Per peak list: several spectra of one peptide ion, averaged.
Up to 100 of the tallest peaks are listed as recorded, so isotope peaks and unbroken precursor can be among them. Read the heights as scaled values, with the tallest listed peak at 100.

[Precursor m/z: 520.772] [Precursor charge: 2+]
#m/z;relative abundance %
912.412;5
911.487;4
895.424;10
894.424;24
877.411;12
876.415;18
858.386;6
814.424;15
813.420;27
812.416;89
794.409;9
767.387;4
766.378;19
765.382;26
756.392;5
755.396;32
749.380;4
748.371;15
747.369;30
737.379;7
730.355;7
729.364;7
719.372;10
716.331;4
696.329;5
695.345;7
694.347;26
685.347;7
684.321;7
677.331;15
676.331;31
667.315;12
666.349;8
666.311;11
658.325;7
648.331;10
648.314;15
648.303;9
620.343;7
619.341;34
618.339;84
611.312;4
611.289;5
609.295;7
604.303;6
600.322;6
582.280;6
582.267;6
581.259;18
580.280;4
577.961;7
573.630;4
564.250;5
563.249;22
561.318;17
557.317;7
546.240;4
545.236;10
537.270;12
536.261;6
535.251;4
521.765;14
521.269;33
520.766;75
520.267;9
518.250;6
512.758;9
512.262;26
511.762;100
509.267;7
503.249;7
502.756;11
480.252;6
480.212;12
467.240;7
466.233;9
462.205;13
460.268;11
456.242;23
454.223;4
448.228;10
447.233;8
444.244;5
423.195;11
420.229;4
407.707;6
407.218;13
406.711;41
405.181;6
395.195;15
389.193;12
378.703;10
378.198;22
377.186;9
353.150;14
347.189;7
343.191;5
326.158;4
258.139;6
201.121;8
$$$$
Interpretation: EVGHGTLAEK
Estimated confidence: firm
Formula: C44H73N13O16 | Calculated monoisotopic mass: 1039.5298 Da | Cleavages seen: 9 of 9 | Order not fixed by the main ion series: none
Marked peaks:
| m/z | ion |
|---|---|
| 201.121 | a2 |
| 258.139 | a3 |
| 343.191 | int. GTLA |
| 347.189 | y3 |
| 353.150 | int. GHGT |
| 378.198 | y7++ |
| 378.703 | y7++ isotope |
| 395.195 | a4 |
| 405.181 | b4-H2O |
| 406.711 | y8++ |
| 407.218 | y8++ isotope |
| 423.195 | b4 |
| 447.233 | y9-H2O++ |
| 456.242 | y9++ |
| 460.268 | y4 |
| 462.205 | b5-H2O |
| 480.212 | b5 |
| 511.762 | precursor-H2O++ |
| 512.262 | precursor-H2O++ isotope |
| 512.758 | precursor-H2O++ 2nd isotope |
| 520.766 | precursor++ |
| 521.269 | precursor++ isotope |
| 521.765 | precursor++ 2nd isotope |
| 561.318 | y5 |
| 563.249 | b6-H2O |
| 564.250 | b6-H2O isotope |
| 581.259 | b6 |
| 582.267 | b6 isotope |
| 600.322 | y6-H2O |
| 618.339 | y6 |
| 619.341 | y6 isotope |
| 620.343 | y6 2nd isotope |
| 666.349 | a7 |
| 676.331 | b7-H2O |
| 677.331 | b7-H2O isotope |
| 694.347 | b7 |
| 695.345 | b7 isotope |
| 737.379 | y7-H2O |
| 747.369 | b8-H2O |
| 748.371 | b8-H2O isotope |
| 749.380 | b8-H2O 2nd isotope |
| 755.396 | y7 |
| 756.392 | y7 isotope |
| 765.382 | b8 |
| 766.378 | b8 isotope |
| 767.387 | b8 2nd isotope |
| 794.409 | y8-H2O |
| 812.416 | y8 |
| 813.420 | y8 isotope |
| 814.424 | y8 2nd isotope |
| 876.415 | b9-H2O |
| 877.411 | b9-H2O isotope |
| 894.424 | b9 |
| 895.424 | b9 isotope |
| 911.487 | y9 |

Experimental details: The sample derives from Zea mays. Fragmentation type: CID.